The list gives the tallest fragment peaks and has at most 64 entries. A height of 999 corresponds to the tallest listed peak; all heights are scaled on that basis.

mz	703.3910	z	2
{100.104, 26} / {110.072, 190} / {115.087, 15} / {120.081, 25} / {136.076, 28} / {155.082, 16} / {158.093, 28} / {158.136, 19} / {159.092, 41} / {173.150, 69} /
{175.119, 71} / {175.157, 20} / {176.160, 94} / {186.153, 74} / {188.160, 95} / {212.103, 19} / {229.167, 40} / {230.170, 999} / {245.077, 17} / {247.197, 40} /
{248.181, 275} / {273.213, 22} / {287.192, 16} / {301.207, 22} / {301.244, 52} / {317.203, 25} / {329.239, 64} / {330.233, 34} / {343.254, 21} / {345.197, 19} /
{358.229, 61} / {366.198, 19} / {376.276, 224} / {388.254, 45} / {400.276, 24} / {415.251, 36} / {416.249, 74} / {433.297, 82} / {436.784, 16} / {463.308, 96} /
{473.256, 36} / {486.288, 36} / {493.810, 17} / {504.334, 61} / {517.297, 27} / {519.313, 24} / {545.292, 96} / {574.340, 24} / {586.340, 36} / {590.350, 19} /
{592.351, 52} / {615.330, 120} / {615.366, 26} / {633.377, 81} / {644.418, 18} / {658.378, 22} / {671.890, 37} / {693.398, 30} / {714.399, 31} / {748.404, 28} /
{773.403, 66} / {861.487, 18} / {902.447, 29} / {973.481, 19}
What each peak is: y1 +K(tmt) 376.28; y2 +G 433.30; y3 +A 504.33; y4 +E 633.38; y5 +D 748.40; y6 +L 861.49; b1 +(tmt)-W 416.25; b2 +E 545.29; b3 +L 658.38; b4 +D 773.40; b5 +E 902.45; b6 +A 973.48; y4-H2O 615.37; a1 388.25; a2 517.30; immonium W 159.09; cleaved tag 230.17
Assignment: (tmt)-WELDEAGK(tmt)
Certainty: near certain, 99%
Also possible: none
Elemental formula: C58[13C]8H102N12[15N]2O19 | Bonds covered: 7 of 7 | Order not shown by the fragments: none

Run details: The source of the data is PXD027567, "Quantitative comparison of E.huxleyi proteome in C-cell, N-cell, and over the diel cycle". Material from Emiliania huxleyi was analysed. Peptides were produced with trypsin as the protease. Mass spectrometer: Q Exactive HF. Fragmentation method: HCD.